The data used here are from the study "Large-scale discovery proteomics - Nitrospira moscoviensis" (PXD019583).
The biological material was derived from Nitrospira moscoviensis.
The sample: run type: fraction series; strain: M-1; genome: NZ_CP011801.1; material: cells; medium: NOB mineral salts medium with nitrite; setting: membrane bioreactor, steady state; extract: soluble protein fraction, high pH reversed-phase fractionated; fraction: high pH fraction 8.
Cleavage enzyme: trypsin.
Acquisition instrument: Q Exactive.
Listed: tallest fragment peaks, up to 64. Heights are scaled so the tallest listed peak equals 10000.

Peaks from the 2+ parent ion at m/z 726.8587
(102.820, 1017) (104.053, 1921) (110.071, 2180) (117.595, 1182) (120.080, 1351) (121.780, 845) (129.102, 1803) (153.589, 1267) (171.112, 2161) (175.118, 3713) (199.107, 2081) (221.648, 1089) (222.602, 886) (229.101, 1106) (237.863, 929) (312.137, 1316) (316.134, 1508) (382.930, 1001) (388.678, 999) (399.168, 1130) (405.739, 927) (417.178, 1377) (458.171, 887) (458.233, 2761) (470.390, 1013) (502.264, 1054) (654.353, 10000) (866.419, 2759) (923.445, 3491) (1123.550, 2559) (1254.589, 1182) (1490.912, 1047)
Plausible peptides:
1. TPMSLGPDPVPADR: fairly high
Modified residues: none; Mass error: -3.5 ppm; Backbone bonds with an ion: 6 of 13; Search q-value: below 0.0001; Precursor neutral mass: 1451.703 Da
Peak labels:
104.053: Imm-M
171.112: a2
175.118: y1
199.107: b2
229.101: int(PM)
312.137: b3-H2O
316.134: int(PMS)
399.168: b4-H2O
417.178: b4
458.233: y4
654.353: y6
923.445: y9